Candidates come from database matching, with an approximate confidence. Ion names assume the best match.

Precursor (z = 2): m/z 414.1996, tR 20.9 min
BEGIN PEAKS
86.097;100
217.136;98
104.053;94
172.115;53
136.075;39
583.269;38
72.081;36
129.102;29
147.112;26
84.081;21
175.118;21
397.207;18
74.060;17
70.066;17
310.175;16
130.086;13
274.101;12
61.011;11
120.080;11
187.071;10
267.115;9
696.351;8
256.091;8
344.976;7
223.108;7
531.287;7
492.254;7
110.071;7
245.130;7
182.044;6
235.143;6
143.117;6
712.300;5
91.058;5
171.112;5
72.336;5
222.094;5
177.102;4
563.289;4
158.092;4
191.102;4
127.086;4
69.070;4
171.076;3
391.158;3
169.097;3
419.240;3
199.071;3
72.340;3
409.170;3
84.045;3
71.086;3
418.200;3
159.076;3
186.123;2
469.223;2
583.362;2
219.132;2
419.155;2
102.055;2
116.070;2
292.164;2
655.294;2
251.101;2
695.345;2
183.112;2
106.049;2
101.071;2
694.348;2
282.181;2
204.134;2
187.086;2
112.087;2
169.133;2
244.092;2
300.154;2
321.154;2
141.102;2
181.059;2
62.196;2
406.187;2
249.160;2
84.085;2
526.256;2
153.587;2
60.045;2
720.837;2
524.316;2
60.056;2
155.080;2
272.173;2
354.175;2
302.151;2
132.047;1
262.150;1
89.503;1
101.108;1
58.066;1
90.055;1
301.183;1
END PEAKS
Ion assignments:
147.112,y1+ +K
310.175,y2+ +Y
397.207,y3+ +S
583.269,y5+ +GE
696.351,y6+ +I
245.130,b2+ +MI
302.151,b3+ +G
129.102,y1-H2O+
130.086,y1-NH3+
292.164,y2-H2O+
217.136,a2+
143.117,IG-CO internal
159.076,GE-CO internal
171.112,IG internal
187.071,GE internal
223.108,SY-CO internal
251.101,SY internal
256.091,GES-H2O internal
274.101,GES internal
300.154,IGE internal
60.045,imm S
84.045,imm E-H2O
84.081,imm K-NH3
86.097,imm L/I
101.108,imm K
102.055,imm E
104.053,imm M
136.075,imm Y
Leading candidate: MIGESYK
P(correct): 99%
Other candidates: none close
Molecular formula: C36H58N8O12S
Theoretical neutral mass: 826.3895 Da
Explained intensity: 62%
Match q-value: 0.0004
Protein match: Chaperone protein DnaK (dnaK, A0A0K2GIK4)
Taxon: Nitrospira moscoviensis
Residues the ladder does not order: none

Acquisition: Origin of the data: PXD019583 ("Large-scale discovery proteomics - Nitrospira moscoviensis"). Biological source: Nitrospira moscoviensis. Recorded for this sample: run type: fraction series; strain: M-1; genome: NZ_CP011801.1; material: cells; medium: NOB mineral salts medium with nitrite; setting: membrane bioreactor, steady state; extract: soluble protein fraction, high pH reversed-phase fractionated; fraction: high pH fraction 3. Peptides were produced with trypsin as the protease. MS instrument: Q Exactive.